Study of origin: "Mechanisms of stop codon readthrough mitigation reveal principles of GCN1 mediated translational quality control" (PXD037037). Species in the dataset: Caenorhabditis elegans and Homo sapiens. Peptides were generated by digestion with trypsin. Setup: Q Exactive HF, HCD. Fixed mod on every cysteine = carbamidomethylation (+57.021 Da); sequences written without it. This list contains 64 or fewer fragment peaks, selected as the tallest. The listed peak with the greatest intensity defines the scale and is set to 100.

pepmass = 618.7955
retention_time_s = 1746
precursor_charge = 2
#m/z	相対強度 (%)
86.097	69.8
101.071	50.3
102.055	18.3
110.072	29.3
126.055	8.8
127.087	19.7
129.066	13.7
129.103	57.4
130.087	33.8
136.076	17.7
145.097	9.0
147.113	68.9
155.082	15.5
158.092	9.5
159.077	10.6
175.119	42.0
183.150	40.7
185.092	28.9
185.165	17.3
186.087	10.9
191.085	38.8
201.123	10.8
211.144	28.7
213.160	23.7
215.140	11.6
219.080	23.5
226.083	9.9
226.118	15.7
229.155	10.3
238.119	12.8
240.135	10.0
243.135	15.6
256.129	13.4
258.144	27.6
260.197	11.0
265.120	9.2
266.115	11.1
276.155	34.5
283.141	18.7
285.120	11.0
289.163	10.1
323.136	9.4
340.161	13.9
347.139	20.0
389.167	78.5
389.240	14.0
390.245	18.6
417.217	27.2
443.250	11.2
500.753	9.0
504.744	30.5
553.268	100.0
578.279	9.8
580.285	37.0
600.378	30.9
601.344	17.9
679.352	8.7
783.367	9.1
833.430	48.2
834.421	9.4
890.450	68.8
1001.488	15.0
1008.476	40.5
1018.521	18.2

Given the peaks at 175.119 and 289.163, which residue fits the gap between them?
The two peaks differ by 114.044; this matches asparagine (N), residue mass 114.043.

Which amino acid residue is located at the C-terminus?
Arginine, written R.

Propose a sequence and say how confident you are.
M[+15.9949]AQGPGVYQNR (99%)

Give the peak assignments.
101.071  imm(Q)
136.076  imm(Y)
155.082  b2-CH4SO
158.092  y1-NH3
175.119  y1
191.085  a2
219.080  b2
283.141  b3-CH4SO
289.163  y2
340.161  b4-CH4SO
347.139  b3
417.217  y3
580.285  y4
679.352  y5
833.430  y7
890.450  y8
1001.488  y9-NH3
1018.521  y9